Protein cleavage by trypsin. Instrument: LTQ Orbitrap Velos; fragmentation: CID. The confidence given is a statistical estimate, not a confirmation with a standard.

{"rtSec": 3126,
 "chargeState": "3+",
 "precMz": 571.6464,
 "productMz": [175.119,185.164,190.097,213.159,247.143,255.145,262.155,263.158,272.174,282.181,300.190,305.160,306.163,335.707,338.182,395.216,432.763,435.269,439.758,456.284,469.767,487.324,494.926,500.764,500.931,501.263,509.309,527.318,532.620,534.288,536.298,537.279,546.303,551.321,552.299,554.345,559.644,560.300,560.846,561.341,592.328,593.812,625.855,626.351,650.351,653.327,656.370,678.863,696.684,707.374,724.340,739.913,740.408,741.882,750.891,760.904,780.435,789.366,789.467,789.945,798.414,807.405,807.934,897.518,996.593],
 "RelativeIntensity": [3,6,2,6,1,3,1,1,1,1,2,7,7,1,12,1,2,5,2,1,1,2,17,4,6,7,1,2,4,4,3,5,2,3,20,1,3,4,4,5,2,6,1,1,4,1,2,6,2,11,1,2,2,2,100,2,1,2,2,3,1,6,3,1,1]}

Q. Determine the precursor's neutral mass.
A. Evaluating 3 × (m/z − 1.00728) gives 1711.917 Da.

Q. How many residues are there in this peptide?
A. Residue count: 16.

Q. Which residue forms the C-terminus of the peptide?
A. Arginine, R.

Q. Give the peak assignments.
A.
175.119 → y1 +R
435.269 → y7 2+
536.298 → y9 2+ +SN[Deamidated]
593.812 → y10 2+ +D
650.351 → y11 2+ +L
678.863 → y12 2+ +G
707.374 → y13 2+ +G
750.891 → y14 2+ +S
500.931 → y14 3+
213.159 → b2 +VL
300.190 → b3 +S
527.318 → b6 +GGL
741.882 → y14-H2O 2+
282.181 → b3-H2O
509.309 → b6-H2O
760.904 → b15-H2O 2+
185.164 → a2
501.263 → y14 3+ iso1

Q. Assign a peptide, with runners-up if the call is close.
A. VLSGGLDSN[Deamidated]ALQ[Deamidated]RPKR - 0.98